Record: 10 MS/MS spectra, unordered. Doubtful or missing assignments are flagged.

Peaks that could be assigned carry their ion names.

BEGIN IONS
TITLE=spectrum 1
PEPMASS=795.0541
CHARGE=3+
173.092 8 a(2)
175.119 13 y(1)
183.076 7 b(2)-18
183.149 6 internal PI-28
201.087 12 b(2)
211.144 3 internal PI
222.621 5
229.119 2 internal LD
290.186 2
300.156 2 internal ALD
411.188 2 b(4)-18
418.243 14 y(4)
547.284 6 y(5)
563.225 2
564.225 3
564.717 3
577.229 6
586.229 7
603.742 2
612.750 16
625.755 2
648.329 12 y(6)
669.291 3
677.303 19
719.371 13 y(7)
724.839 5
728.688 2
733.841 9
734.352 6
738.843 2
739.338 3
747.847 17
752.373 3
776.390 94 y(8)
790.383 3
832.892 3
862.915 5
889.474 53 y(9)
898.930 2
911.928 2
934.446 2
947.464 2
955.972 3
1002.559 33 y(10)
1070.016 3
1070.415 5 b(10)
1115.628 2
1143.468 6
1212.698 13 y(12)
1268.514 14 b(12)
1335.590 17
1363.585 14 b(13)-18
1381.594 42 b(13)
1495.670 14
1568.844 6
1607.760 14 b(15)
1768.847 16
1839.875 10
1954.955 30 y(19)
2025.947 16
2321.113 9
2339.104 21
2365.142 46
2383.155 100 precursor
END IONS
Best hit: EALDAAGFEQTPIILGATEGSVR + a calcium ion in place of two protons (+37.947 Da) (site open)
Reliability: probable

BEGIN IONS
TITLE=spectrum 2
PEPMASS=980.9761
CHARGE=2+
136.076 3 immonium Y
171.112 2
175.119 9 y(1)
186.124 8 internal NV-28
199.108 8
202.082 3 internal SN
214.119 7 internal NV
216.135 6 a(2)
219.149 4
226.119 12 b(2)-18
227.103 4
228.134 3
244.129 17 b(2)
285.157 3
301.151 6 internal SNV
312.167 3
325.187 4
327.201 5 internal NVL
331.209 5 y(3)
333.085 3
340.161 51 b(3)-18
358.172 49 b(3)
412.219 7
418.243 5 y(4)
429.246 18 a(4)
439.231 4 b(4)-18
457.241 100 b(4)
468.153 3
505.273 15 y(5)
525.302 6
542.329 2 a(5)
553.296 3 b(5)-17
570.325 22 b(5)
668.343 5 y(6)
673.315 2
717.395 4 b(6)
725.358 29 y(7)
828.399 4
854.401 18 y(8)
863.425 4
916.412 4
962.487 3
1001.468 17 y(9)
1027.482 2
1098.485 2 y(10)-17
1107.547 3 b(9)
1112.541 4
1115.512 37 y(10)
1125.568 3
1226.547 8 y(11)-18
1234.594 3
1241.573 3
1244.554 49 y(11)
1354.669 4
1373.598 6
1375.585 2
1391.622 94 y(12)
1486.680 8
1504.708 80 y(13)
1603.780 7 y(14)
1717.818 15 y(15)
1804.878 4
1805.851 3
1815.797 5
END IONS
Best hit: [Carbamidomethyl]-VSNVLFENFEGYSSGVR
Reliability: favoured

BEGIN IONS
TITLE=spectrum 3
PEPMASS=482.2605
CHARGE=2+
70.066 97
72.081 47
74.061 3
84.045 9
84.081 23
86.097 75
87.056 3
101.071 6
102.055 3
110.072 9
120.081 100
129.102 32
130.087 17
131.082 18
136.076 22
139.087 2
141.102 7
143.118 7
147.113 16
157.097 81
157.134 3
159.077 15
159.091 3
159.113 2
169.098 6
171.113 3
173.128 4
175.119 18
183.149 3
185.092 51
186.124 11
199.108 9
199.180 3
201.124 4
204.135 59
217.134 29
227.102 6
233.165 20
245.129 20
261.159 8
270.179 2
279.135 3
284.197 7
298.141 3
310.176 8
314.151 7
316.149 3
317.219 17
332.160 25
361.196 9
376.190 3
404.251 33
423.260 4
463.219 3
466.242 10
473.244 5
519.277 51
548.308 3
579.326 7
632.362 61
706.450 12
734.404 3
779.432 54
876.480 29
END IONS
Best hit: none found

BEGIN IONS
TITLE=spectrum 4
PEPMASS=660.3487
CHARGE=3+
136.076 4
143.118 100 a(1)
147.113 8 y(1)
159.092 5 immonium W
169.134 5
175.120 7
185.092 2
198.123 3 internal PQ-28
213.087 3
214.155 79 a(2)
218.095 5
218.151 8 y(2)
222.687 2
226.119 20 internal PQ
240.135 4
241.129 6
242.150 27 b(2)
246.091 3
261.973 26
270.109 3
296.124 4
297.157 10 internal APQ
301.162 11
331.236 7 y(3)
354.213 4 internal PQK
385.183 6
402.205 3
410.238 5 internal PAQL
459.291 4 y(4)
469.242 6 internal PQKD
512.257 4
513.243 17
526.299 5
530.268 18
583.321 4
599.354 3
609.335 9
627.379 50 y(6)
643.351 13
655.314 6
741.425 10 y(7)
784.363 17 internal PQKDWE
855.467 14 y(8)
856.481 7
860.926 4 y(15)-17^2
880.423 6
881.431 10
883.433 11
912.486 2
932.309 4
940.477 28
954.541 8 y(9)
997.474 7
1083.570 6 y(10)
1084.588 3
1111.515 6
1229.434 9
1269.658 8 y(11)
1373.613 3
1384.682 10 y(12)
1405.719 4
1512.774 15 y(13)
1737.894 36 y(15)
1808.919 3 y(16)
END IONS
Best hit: [Carbamidomethyl]-LAPQKDWEVNNPAQLAK
Reliability: probable
Modified residues: carbamidomethylation on the N-terminus

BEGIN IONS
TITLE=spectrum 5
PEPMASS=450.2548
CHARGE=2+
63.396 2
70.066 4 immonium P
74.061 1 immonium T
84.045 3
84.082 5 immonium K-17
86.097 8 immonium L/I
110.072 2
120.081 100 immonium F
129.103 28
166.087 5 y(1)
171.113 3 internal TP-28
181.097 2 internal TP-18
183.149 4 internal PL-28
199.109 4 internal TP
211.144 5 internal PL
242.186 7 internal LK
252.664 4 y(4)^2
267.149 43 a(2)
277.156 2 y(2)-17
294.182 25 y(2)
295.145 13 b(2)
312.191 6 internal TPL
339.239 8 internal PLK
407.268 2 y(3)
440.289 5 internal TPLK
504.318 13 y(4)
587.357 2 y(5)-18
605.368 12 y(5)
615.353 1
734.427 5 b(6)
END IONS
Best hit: FFTPLKF
Reliability: secure
Modified residues: none; Specificity: one end was not made by the enzyme

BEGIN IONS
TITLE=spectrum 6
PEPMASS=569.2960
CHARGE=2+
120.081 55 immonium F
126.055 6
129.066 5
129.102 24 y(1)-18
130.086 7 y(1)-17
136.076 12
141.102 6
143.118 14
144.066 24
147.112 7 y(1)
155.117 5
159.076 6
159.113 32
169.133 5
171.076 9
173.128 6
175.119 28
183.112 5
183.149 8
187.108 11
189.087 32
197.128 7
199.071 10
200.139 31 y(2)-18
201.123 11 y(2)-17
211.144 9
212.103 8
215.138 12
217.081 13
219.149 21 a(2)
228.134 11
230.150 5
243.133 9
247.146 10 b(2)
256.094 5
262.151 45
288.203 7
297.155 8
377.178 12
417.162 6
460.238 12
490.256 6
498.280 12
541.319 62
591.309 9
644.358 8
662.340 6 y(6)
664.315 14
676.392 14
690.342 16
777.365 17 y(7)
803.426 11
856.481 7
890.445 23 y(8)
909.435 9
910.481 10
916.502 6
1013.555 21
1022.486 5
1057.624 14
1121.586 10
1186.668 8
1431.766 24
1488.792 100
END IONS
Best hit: VFIDVSEEAK isolated at M+1
Reliability: favoured

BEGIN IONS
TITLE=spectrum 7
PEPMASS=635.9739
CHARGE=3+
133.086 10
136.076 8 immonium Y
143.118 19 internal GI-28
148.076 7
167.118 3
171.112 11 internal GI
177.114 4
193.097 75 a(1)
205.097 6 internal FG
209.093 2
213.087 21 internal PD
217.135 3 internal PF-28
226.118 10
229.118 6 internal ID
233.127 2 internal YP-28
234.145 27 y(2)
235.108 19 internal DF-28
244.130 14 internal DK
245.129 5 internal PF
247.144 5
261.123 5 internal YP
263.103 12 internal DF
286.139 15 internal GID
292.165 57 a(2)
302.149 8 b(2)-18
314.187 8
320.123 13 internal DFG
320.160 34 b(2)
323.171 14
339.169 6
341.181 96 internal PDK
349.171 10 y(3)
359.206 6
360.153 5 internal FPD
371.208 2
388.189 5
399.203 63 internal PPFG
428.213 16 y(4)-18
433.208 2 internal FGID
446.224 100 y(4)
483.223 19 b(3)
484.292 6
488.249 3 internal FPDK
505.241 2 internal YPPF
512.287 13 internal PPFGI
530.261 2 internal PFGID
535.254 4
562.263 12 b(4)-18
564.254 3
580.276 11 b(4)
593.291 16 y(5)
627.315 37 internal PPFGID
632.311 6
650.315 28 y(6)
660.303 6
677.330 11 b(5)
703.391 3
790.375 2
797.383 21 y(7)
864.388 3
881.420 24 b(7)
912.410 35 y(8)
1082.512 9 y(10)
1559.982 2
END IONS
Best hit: [Carbamidomethyl]-YVYPPFGIDFGFPDKS
Reliability: favoured

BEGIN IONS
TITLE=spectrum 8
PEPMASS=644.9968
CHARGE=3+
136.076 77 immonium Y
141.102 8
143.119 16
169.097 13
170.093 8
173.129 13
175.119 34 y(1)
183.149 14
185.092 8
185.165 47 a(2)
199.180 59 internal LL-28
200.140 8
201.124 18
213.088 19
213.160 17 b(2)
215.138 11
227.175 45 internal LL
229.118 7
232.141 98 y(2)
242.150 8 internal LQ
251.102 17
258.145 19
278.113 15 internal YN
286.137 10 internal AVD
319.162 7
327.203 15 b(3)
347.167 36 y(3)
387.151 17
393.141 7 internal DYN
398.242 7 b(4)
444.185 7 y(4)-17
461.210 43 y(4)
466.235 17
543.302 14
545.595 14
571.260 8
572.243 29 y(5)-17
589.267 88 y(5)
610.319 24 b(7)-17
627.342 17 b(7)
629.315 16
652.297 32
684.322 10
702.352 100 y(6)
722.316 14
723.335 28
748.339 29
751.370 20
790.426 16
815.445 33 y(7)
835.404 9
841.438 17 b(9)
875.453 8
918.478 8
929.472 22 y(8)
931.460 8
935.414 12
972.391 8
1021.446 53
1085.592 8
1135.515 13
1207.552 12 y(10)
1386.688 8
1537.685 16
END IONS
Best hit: LVNATGAVDYNLLQNN[Deamidated]GR
Reliability: secure
Modified residues: deamidation on N16

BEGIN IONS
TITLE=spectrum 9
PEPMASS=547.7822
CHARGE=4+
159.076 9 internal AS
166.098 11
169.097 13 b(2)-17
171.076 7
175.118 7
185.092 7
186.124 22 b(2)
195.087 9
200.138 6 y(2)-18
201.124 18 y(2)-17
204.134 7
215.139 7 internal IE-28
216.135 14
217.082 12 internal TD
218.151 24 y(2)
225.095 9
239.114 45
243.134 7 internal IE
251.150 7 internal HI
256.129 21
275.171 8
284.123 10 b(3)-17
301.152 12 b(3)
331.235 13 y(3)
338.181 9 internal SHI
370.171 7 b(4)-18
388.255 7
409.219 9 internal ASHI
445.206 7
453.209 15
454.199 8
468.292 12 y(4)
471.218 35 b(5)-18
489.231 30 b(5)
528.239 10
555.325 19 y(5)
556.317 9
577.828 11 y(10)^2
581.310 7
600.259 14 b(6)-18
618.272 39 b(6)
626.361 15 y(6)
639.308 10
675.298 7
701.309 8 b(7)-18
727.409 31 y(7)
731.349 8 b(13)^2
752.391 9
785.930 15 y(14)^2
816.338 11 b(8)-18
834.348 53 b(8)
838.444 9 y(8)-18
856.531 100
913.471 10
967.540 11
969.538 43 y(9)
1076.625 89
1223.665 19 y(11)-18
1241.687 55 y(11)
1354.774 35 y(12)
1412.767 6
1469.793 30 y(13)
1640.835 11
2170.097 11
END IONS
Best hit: KGDSTETDLSK[Carbamidomethyl]IETASHIAK
Reliability: favoured

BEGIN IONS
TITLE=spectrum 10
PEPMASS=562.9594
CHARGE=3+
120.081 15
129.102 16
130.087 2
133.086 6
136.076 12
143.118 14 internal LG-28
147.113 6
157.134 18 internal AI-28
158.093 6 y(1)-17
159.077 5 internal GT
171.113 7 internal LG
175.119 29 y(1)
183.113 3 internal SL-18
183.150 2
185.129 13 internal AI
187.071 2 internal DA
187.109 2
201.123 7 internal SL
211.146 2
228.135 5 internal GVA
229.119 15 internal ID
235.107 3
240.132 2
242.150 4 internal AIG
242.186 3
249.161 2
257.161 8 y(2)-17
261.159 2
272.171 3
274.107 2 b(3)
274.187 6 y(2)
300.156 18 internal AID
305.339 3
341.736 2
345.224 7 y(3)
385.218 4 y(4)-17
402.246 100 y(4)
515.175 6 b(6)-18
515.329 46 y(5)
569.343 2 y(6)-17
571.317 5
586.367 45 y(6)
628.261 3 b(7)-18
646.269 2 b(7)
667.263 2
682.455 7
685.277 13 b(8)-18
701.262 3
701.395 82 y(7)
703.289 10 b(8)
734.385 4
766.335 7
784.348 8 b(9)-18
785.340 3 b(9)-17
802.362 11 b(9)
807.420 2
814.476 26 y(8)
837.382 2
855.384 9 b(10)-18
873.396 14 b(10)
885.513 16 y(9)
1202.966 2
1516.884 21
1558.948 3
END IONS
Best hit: N[Deamidated]GTDGSLGVAIDAIGAVR
Reliability: secure
Modified residues: deamidation on N1

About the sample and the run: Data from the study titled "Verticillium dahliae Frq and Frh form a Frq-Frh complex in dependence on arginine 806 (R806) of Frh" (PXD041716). Species of origin: Verticillium dahliae JR2. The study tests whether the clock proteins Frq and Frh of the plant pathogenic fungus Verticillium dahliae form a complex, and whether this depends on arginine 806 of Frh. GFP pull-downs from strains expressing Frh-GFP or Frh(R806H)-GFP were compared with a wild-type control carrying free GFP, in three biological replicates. Protease used: trypsin. Mass spectrometer: Q Exactive HF. These are deconvoluted peaks, so an ion of higher charge, the precursor included, can appear at its 1+ m/z.